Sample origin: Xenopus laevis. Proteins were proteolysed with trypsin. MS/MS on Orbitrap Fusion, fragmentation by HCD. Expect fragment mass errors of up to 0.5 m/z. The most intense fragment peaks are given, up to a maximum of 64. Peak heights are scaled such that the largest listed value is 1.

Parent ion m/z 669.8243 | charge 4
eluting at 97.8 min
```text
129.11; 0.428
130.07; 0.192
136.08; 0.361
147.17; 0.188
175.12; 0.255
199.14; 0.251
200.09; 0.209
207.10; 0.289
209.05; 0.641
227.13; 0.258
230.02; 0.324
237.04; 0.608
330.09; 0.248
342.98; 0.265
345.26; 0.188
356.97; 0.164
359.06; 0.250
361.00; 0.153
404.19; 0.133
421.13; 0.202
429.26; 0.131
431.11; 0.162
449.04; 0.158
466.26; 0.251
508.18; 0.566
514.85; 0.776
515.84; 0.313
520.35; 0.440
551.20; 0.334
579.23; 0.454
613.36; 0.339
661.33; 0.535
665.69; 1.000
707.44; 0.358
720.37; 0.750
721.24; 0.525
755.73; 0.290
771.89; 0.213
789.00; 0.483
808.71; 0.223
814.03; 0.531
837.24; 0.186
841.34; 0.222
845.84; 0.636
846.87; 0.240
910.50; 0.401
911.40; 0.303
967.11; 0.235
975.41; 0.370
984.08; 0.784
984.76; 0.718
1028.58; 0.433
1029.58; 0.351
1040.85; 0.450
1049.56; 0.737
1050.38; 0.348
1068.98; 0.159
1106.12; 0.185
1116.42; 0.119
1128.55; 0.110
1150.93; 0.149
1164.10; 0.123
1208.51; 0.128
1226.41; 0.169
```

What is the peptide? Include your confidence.
HVDNIMFENHTIADRFLDFWR
Est. probability: 99%

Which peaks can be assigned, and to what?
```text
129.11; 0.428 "?"
130.07; 0.192 "?"
136.08; 0.361 "?"
147.17; 0.188 "?"
175.12; 0.255 "y1"
199.14; 0.251 "?"
200.09; 0.209 "?"
207.10; 0.289 "?"
209.05; 0.641 "a2"
227.13; 0.258 "?"
230.02; 0.324 "?"
237.04; 0.608 "b2"
330.09; 0.248 "?"
342.98; 0.265 "?"
345.26; 0.188 "?"
356.97; 0.164 "?"
359.06; 0.250 "?"
361.00; 0.153 "y2"
404.19; 0.133 "?"
421.13; 0.202 "?"
429.26; 0.131 "b7++"
431.11; 0.162 "?"
449.04; 0.158 "b4-NH3"
466.26; 0.251 "b4"
508.18; 0.566 "y3"
514.85; 0.776 "?"
515.84; 0.313 "?"
520.35; 0.440 "?"
551.20; 0.334 "?"
579.23; 0.454 "b5"
613.36; 0.339 "y9++"
661.33; 0.535 "?"
665.69; 1.000 "?"
707.44; 0.358 "?"
720.37; 0.750 "y11++"
721.24; 0.525 "?"
755.73; 0.290 "?"
771.89; 0.213 "?"
789.00; 0.483 "y12++"
808.71; 0.223 "?"
814.03; 0.531 "y19+++"
837.24; 0.186 "?"
841.34; 0.222 "?"
845.84; 0.636 "y13++"
846.87; 0.240 "?"
910.50; 0.401 "y14++"
911.40; 0.303 "?"
967.11; 0.235 "?"
975.41; 0.370 "?"
984.08; 0.784 "y15++"
984.76; 0.718 "?"
1028.58; 0.433 "?"
1029.58; 0.351 "?"
1040.85; 0.450 "?"
1049.56; 0.737 "y16++"
1050.38; 0.348 "?"
1068.98; 0.159 "?"
1106.12; 0.185 "y17++"
1116.42; 0.119 "?"
1128.55; 0.110 "?"
1150.93; 0.149 "?"
1164.10; 0.123 "?"
1208.51; 0.128 "y9-NH3"
1226.41; 0.169 "?"
```

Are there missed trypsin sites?
The peptide has 1, after R15.

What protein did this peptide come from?
Nuclear protein localization protein 4 homolog (nploc4.S, Q7SZT9), residues 224 to 244; the same sequence is also encoded elsewhere (other genes: 2).

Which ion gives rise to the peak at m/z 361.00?
Ion y2 is the peak at m/z 361.00: the last 2 residues (WR), charge 1+.

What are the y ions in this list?
y1, y2, y3, y9, y11, y12, y13, y14, y15, y16, y17 and y19.